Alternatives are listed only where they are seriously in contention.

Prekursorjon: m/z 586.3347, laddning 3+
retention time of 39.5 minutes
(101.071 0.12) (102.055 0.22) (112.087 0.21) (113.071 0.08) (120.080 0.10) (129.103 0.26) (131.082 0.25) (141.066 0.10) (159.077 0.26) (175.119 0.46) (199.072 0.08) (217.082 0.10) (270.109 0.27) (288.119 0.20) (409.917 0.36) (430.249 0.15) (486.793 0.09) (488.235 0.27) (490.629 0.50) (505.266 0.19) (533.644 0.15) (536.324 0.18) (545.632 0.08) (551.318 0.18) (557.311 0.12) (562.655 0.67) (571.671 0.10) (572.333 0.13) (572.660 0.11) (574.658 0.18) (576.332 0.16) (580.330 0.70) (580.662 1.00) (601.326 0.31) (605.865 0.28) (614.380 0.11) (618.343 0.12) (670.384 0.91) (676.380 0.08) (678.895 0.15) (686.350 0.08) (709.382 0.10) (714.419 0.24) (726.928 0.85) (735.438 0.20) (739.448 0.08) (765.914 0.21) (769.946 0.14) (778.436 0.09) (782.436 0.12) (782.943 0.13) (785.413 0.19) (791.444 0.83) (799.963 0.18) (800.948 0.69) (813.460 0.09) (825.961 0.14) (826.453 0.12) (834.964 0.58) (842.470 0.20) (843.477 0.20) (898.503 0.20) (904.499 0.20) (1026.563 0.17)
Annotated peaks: y1 +R (175.119), y3 +C[Propionamide]R (505.266), y4 +L (618.343), y6++ +QI (430.249), y7++ +I (486.793), y8++ +V (536.324), y9++ +R (614.380), y10++ +E (678.895), y11++ +I (735.438), y11+++ (490.629), y12++ +E (799.963), y12+++ (533.644), y13++ +S (843.477), y13+++ (562.655), b2 +AS (159.077), b3 +E (288.119), b6 +IER (686.350), b7 +V (785.413), b8 +I (898.503), b9 +Q (1026.563), y3-NH3 (488.235), y4-NH3 (601.326), y5-NH3 (714.419), y6-NH3 (842.470), y9-NH3++ (605.865), y10-NH3++ (670.384), y11-NH3++ (726.928), y12-NH3++ (791.444), y13-NH3++ (834.964), b2-H2O (141.066), b3-H2O (270.109), b13-H2O++ (782.943), a2 (131.082), p-H2O+++ (580.330), p-NH3+++ (580.662), int SE-H2O (199.072), int SE (217.082), immonium Q (101.071), immonium E (102.055), immonium R-NH3 (112.087)
Hits:
1) ASEIERVIQILC[Propionamide]RR	75%
2) none of these	25%

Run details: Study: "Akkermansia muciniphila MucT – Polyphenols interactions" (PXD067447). The specimen is from Akkermansia muciniphila ATCC BAA-835. Sample details: strain: MucT (ATCC BAA-835); material: cells; medium: basal medium; treatment: vehicle control; time: 12 h. Cleavage enzyme: trypsin. Spectra from Orbitrap Exploris 480, fragmentation method HCD.